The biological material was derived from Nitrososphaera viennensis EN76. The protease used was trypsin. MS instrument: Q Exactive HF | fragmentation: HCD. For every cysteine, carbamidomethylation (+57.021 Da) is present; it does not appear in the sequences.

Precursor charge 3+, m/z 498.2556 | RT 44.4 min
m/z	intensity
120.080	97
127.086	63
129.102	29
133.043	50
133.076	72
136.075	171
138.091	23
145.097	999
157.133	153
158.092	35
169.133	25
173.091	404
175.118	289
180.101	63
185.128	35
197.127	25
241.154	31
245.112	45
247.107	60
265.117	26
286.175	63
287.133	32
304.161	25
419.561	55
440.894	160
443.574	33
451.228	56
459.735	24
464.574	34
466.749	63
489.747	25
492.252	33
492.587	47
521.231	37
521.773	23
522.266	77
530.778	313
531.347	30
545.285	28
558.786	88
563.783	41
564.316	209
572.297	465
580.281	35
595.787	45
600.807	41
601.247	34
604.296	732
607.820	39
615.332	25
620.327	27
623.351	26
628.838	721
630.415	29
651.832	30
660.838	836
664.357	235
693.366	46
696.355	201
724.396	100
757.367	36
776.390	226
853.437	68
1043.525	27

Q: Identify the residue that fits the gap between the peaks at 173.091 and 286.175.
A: The peaks are 113.084 apart, matching leucine or isoleucine (L/I) with residue mass 113.084.

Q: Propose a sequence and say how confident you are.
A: TAIM(ox)QRPDLFER
ID confidence: 99%
Alternative assignments: n/a

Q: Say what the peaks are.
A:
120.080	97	imm(F)
127.086	63	?
129.102	29	?
133.043	50	?
133.076	72	?
136.075	171	?
138.091	23	?
145.097	999	a2
157.133	153	int AI-CO
158.092	35	y1-NH3
169.133	25	?
173.091	404	b2
175.118	289	y1
180.101	63	?
185.128	35	int AI
197.127	25	?
241.154	31	?
245.112	45	?
247.107	60	?
265.117	26	?
286.175	63	b3
287.133	32	y2-NH3
304.161	25	y2
419.561	55	?
440.894	160	y10+++
443.574	33	?
451.228	56	y3
459.735	24	?
464.574	34	y11+++
466.749	63	y7++
489.747	25	?
492.252	33	precursor-H2O+++
492.587	47	precursor-H2O+++ isotope
521.231	37	?
521.773	23	b9++
522.266	77	y8-NH3++
530.778	313	y8++
531.347	30	?
545.285	28	int IM(ox)QR
558.786	88	?
563.783	41	?
564.316	209	y4
572.297	465	y9-CH4SO++
580.281	35	?
595.787	45	y9-NH3++
600.807	41	?
601.247	34	?
604.296	732	y9++
607.820	39	?
615.332	25	?
620.327	27	?
623.351	26	?
628.838	721	y10-CH4SO++
630.415	29	?
651.832	30	y10-H2O++
660.838	836	y10++
664.357	235	y11-CH4SO++
693.366	46	?
696.355	201	y11++
724.396	100	?
757.367	36	?
776.390	226	y6
853.437	68	?
1043.525	27	y8-NH3